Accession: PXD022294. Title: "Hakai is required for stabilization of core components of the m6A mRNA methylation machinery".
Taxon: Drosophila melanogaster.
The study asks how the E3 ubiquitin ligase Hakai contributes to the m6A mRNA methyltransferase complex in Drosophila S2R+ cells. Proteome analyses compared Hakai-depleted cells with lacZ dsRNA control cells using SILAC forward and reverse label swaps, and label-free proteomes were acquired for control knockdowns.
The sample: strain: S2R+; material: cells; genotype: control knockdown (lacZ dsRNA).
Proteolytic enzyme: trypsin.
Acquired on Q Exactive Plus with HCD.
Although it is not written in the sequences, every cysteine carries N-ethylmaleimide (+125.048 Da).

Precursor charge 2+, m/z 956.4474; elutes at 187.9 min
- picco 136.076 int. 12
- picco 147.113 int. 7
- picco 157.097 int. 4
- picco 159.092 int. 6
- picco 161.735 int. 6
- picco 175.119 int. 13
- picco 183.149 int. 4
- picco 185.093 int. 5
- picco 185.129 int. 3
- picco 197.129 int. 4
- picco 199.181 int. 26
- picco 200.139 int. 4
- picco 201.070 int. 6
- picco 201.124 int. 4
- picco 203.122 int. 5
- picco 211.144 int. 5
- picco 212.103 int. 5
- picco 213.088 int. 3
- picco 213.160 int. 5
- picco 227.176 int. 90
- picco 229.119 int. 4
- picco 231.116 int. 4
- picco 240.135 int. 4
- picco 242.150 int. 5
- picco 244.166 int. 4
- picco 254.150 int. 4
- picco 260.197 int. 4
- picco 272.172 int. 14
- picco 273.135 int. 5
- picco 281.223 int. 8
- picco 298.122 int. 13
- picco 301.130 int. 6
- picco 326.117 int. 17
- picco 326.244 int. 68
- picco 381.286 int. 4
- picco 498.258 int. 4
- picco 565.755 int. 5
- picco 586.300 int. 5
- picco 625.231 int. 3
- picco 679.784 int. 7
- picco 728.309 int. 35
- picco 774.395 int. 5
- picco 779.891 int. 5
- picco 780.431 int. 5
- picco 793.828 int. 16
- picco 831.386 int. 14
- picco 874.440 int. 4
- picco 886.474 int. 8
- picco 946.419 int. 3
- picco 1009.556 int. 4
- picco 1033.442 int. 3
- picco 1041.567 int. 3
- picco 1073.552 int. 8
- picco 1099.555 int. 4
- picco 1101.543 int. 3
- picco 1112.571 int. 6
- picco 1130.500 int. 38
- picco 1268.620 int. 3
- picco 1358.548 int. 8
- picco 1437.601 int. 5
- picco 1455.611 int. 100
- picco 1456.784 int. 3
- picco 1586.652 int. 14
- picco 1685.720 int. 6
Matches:
1. ILVMPCPSDGFESTYK - 99%
Molecular formula: C86H130N18O27S2
Monoisotopic mass: 1910.8794 Da
Precursor mass error: +0.4 ppm
Explained intensity: 73%
Neutral mass: 1910.880 Da
Order taken from the database: G10-E12, S13-Y15
Peak labels:
147.113: y1 +K
498.258: y4 +STY
831.386: y7 +GFE
946.419: y8 +D
1033.442: y9 +S
1130.500: y10 +P
565.755: y10(2+)
1358.548: y11 +C
679.784: y11(2+)
1455.611: y12 +P
728.309: y12(2+)
1586.652: y13 +M
793.828: y13(2+)
1685.720: y14 +V
227.176: b2 +IL
326.244: b3 +V
1437.601: y12-18
199.181: a2
157.097: int. PS-28
185.093: int. PS
203.122: int. VM-28
213.160: int. LV
231.116: int. VM
298.122: int. PC-28
326.117: int. PC
625.231: int. PCPSD
136.076: Y immonium